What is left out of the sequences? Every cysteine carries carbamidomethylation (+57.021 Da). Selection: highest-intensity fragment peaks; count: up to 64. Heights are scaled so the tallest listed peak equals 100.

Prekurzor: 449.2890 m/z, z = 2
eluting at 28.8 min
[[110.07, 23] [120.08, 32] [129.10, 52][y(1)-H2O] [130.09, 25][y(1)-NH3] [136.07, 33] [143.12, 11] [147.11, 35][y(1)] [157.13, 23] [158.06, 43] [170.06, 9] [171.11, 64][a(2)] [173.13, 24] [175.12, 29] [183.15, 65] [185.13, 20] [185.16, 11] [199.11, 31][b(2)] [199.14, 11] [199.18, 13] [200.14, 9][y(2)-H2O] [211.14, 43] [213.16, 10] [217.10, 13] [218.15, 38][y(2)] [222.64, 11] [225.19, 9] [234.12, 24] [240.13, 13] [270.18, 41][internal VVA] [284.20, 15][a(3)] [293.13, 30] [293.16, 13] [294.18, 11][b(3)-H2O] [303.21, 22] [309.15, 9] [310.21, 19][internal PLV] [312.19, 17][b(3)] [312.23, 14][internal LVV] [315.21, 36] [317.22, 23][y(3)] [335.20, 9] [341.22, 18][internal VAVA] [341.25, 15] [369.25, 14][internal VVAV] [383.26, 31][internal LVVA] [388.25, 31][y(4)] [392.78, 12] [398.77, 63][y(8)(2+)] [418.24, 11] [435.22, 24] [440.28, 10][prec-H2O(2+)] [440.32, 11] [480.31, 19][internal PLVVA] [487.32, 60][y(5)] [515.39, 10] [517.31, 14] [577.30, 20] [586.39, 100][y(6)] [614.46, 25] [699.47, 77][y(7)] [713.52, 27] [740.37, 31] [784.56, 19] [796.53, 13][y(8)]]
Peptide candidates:
- TPLVVAVAK (confidence 99%)
Mods: none
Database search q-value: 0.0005
Protein's organism: Flavobacterium johnsoniae

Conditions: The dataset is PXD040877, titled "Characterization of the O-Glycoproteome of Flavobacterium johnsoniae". The sample derives from Flavobacterium johnsoniae UW101. Conditions of this sample: strain: UW101; material: soluble fraction; extract: SDS-PAGE gel bands, trypsin digest. The protein sample was treated with trypsin for digestion. MS used: Orbitrap Fusion Lumos.